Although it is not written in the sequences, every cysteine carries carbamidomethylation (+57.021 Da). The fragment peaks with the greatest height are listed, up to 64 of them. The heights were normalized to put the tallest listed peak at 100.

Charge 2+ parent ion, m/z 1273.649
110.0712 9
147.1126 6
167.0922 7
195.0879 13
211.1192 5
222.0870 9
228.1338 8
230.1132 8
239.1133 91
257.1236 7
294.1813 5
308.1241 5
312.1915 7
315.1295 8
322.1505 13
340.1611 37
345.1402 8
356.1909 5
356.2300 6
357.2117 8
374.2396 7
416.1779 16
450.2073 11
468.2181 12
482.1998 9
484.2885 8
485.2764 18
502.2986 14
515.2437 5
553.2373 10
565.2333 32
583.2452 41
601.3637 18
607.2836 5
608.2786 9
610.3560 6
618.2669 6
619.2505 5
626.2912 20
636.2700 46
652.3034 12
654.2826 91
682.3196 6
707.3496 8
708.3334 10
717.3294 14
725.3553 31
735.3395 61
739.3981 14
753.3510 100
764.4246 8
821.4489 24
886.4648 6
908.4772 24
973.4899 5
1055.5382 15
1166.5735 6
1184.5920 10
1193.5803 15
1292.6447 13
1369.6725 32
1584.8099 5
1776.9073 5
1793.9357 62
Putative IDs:
1. THTQDAVPLTLGQEFSGYVQQVK (prob. 0.99)
PTMs: none
Intensity explained: 81%
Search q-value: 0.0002
Order taken from the database: T1-H2, P8-L11, G12-Q13, E14-F15, Q21-V22
Peak identities: 147.1126 = y1; 374.2396 = y3; 502.2986 = y4; 601.3637 = y5; 764.4246 = y6; 821.4489 = y7; 908.4772 = y8; 1184.5920 = y10; 1369.6725 = y12; 1793.9357 = y16; 239.1133 = b2; 340.1611 = b3; 468.2181 = b4; 583.2452 = b5; 654.2826 = b6; 753.3510 = b7; 356.2300 = y3-H2O; 357.2117 = y3-NH3; 484.2885 = y4-H2O; 1166.5735 = y10-H2O; 1776.9073 = y16-NH3; 322.1505 = b3-H2O; 450.2073 = b4-H2O; 565.2333 = b5-H2O; 636.2700 = b6-H2O; 735.3395 = b7-H2O; 211.1192 = a2; 626.2912 = a6; 725.3553 = a7; 228.1338 = int VQ; 230.1132 = int TQ; 257.1236 = int QQ; 294.1813 = int PLT-H2O; 308.1241 = int SGY; 312.1915 = int PLT; 315.1295 = int QDA; 345.1402 = int TQD; 356.1909 = int VQQ; 416.1779 = int TQDA; 482.1998 = int HTQD; 610.3560 = int PLTLGQ; 110.0712 = imm. H

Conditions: Proteins were cut into peptides with trypsin. Which instrument? Orbitrap Fusion Lumos.